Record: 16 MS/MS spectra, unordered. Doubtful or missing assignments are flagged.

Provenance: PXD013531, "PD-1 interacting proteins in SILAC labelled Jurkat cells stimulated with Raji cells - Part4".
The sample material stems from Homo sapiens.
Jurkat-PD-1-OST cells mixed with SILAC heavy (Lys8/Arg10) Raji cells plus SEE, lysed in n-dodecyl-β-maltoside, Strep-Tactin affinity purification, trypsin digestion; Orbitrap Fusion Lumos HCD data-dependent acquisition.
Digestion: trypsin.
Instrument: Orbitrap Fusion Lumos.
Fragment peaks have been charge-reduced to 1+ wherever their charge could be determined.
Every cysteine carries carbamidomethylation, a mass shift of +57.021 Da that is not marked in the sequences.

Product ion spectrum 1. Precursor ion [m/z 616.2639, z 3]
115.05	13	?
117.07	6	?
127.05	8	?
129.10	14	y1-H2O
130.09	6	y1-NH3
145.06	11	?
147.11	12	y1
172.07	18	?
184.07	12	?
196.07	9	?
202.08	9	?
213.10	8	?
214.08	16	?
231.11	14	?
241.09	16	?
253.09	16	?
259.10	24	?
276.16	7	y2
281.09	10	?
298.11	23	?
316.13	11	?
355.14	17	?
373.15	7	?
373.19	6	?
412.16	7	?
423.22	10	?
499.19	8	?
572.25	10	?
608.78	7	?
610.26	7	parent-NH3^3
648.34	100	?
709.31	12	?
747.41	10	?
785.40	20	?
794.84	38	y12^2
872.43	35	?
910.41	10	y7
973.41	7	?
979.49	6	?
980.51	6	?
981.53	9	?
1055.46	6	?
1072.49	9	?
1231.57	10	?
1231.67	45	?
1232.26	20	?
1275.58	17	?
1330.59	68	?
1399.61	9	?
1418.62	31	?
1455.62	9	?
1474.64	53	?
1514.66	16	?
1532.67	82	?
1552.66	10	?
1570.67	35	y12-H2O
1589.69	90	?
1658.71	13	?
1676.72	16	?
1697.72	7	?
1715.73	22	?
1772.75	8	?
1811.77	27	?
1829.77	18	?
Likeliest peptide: GAECFEELSKCMQEK as its M+1 isotope - 35%

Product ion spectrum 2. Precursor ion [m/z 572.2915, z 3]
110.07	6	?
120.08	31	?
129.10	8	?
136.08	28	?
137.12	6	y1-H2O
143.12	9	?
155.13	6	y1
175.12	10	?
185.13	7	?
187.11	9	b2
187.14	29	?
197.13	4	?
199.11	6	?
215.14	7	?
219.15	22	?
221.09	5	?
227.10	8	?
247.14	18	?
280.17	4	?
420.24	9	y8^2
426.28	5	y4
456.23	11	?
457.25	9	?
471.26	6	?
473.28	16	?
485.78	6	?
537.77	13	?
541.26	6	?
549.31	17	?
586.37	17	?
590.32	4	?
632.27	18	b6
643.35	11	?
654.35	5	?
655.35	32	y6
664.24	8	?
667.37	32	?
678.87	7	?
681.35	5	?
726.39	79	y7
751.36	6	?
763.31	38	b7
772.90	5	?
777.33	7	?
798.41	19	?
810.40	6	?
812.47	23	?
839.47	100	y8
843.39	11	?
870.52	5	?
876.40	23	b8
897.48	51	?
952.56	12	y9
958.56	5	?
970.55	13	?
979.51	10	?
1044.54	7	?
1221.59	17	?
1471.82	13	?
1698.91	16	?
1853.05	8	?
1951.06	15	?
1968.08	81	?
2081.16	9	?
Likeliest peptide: VSGVECMIIANDATVK[+8.0142] - 99%
Mass error: +0.3 ppm | Species: Homo sapiens

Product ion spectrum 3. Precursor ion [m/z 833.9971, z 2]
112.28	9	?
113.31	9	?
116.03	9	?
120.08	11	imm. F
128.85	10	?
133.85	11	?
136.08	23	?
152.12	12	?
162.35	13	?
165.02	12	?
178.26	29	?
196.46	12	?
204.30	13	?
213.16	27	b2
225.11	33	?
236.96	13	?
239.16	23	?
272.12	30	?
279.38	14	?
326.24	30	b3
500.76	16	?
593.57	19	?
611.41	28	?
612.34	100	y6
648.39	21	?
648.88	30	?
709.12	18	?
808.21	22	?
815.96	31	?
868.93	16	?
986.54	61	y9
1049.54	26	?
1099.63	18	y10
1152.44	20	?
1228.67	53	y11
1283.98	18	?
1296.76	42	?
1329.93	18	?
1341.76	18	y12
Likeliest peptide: LVLLELNFLPTTGTK[+8.0142] - 90%
Mass error: -0.0 ppm | Species: Homo sapiens

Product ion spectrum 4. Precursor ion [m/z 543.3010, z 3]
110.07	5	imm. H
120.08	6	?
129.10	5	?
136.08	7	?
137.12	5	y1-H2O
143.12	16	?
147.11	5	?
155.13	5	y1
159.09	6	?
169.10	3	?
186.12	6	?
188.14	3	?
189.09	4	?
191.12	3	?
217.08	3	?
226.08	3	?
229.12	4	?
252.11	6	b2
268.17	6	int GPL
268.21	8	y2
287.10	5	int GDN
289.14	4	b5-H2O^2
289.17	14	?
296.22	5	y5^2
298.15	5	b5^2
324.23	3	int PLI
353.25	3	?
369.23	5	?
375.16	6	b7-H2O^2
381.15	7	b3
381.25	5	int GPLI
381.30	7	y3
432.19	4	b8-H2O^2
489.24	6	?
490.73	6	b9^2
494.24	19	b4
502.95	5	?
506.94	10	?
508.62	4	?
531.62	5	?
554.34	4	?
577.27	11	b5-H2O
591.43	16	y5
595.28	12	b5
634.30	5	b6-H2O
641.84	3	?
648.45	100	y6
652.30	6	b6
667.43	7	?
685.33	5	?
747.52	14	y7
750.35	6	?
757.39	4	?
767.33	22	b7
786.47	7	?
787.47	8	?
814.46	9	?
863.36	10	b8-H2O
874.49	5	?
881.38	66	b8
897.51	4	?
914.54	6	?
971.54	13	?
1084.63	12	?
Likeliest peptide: HNELTGDNVGPLILK[+8.0142] - 99%
Mass error: -0.6 ppm | Species: Homo sapiens

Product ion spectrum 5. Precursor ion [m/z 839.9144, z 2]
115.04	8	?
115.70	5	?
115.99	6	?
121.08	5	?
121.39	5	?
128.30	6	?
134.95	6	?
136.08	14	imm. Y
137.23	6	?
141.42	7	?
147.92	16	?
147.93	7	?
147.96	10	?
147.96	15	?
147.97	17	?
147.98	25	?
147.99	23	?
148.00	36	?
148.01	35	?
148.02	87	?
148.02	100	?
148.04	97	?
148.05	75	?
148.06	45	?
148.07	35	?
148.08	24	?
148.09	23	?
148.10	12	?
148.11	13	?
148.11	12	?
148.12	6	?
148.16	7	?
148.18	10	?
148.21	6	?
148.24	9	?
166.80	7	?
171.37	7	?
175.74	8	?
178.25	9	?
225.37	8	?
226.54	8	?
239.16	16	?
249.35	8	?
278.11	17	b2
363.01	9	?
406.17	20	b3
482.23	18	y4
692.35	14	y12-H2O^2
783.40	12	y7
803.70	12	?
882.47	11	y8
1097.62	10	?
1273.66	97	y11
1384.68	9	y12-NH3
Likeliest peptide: YNQPFFVTSLPDDK[+8.0142] - 70%

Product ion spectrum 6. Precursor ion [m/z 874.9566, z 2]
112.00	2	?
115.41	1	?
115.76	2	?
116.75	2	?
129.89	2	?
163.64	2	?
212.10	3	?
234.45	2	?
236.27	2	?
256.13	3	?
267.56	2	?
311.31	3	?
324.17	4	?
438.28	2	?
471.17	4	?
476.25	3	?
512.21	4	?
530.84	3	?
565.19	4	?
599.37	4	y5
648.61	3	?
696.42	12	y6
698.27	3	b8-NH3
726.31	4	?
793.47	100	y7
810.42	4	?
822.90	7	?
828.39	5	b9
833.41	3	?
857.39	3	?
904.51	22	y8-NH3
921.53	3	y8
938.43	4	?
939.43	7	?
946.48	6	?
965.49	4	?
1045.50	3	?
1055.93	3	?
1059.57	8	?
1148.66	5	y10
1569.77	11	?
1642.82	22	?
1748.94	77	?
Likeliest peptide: AAASGNENIQPPPLAYK[+8.0142] - 90%
Mass error: +0.1 ppm | Species: Homo sapiens

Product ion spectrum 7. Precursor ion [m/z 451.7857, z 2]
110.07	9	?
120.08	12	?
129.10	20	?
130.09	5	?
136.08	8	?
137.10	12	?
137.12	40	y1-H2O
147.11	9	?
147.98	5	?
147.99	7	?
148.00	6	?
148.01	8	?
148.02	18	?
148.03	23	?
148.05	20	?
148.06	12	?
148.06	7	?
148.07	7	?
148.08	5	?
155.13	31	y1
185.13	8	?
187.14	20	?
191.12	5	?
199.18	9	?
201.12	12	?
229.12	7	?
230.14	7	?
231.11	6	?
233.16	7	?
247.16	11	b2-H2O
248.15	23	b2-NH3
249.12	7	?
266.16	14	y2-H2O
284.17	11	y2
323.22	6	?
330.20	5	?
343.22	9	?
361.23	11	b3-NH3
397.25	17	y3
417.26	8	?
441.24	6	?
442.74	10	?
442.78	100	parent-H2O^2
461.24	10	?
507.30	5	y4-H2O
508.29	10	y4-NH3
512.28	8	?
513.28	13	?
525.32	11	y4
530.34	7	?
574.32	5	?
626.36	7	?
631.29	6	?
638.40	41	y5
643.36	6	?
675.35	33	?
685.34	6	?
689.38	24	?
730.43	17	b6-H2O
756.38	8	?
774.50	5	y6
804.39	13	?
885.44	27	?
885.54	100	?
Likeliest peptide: QK[+8.0142]LQLEK[+8.0142] - 99%
Mass error: +0.1 ppm

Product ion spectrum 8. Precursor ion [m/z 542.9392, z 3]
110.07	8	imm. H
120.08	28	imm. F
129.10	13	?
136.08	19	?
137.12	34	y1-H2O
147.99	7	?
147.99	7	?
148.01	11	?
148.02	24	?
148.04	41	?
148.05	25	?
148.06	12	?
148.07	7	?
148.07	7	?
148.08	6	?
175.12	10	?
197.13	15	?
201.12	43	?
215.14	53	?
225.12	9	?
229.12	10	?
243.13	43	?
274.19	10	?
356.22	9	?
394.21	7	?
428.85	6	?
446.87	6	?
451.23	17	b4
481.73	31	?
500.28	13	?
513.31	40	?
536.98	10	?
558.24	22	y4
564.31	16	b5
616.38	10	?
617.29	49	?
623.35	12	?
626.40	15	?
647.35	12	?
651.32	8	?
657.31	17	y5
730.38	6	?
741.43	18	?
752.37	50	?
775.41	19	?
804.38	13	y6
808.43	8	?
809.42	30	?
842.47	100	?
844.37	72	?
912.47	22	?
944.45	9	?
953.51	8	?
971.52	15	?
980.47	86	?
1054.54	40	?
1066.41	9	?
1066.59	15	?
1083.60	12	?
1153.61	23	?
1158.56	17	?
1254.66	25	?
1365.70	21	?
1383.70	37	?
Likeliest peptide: HAELIASTFVDQCK[+8.0142] - 75%

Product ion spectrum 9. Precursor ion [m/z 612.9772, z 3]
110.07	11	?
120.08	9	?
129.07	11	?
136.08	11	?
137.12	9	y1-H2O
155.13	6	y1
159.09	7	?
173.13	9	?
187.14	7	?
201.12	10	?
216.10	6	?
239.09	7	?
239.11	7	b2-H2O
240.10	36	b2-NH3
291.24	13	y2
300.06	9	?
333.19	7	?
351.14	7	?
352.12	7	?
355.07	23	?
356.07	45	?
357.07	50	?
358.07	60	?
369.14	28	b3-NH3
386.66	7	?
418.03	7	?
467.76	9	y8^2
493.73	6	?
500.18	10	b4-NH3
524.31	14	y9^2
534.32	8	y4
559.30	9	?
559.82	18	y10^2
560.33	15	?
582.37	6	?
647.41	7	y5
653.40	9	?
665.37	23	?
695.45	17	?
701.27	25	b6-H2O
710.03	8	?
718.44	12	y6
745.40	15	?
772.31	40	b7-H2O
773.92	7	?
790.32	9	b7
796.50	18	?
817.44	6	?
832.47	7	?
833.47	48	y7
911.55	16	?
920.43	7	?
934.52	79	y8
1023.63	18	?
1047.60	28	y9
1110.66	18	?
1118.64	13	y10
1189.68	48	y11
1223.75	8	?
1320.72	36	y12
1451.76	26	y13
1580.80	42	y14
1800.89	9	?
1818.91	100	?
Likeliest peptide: QQEMMAALTDAIQDK[+8.0142]K[+8.0142] - 99%
Mass error: +0.3 ppm | Species: Homo sapiens

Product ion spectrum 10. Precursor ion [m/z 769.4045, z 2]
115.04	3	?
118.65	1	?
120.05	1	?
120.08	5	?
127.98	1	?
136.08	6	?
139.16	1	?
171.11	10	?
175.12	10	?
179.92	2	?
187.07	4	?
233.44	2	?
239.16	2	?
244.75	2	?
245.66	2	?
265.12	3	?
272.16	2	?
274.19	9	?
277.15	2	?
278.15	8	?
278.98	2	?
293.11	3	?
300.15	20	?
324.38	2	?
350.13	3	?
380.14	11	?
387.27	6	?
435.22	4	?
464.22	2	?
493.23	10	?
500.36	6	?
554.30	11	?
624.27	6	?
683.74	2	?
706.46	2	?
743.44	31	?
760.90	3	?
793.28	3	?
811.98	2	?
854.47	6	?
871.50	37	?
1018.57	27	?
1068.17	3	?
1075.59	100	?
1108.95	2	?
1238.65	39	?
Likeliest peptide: no confident match

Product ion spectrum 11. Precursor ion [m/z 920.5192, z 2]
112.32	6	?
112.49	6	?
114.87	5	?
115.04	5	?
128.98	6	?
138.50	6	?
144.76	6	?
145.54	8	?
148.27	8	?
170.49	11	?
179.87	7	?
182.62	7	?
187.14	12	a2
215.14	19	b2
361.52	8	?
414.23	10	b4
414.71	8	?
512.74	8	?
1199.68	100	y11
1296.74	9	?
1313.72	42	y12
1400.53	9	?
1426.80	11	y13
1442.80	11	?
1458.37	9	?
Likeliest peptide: TLAQLNPESSLFIIASK[+8.0142] - 90%
Mass error: +0.3 ppm | Species: Homo sapiens

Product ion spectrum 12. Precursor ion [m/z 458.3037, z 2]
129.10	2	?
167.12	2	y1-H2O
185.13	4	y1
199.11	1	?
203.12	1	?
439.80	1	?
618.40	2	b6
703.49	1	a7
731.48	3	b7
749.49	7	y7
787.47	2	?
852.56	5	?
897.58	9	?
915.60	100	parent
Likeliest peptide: R[+10.0083]PGALLLR[+10.0083] - 85%
Mass error: -0.0 ppm | Species: Homo sapiens

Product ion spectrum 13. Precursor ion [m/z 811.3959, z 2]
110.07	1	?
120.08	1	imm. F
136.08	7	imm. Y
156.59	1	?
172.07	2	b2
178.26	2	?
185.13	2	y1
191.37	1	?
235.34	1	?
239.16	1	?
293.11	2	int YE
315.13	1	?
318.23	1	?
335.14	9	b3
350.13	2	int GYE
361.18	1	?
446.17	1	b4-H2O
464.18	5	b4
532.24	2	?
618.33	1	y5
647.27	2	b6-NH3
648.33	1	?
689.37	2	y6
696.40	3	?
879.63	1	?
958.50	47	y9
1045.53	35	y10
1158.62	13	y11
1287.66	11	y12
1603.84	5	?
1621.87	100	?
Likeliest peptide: NGYELSPTAAANFTR[+10.0083] - 99%
Mass error: +0.1 ppm | Species: Homo sapiens

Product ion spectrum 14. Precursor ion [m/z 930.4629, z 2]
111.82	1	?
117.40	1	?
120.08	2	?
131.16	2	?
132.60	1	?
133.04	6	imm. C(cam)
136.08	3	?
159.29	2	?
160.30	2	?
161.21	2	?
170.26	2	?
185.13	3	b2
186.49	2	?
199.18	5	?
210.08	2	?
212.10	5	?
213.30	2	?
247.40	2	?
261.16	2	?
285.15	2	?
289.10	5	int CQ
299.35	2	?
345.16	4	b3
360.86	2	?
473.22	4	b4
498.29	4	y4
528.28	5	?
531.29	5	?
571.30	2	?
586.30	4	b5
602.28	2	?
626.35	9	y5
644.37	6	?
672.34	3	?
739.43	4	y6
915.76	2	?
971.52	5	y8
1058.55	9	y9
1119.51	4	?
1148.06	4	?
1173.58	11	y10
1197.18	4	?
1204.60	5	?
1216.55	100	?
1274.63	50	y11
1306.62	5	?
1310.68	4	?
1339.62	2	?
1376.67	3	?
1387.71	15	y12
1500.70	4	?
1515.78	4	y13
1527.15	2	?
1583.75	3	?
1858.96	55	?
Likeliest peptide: ALCQITDSTMLQAIER[+10.0083] - 99%
Mass error: -2.4 ppm | Species: Homo sapiens

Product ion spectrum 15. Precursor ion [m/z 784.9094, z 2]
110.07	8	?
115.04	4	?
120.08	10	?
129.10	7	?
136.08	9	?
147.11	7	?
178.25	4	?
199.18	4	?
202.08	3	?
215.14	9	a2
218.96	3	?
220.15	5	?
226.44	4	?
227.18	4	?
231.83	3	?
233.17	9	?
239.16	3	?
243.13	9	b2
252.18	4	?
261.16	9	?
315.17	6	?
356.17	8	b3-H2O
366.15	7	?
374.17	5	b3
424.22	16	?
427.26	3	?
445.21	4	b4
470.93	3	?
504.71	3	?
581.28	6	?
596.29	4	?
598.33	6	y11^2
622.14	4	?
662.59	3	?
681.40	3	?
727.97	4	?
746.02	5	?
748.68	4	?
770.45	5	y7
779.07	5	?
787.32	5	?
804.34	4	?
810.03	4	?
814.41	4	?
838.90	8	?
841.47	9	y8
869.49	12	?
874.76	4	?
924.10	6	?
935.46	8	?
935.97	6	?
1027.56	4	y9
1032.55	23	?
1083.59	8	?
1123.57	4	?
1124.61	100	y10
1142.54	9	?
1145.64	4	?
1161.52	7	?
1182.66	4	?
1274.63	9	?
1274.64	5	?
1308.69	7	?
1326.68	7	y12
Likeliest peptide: EIMAPWAQTVVTGR[+10.0083] - 85%
Mass error: -0.9 ppm | Species: Homo sapiens

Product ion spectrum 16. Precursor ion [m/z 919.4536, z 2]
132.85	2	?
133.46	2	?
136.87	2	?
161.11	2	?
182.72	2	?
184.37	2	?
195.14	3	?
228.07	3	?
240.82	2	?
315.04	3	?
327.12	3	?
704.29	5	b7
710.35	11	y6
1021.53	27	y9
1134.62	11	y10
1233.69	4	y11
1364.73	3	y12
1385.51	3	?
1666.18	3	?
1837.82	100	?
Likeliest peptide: DGDSVMVLPTIPEEEAK[+8.0142] - 90%
Mass error: +1.1 ppm | Species: Homo sapiens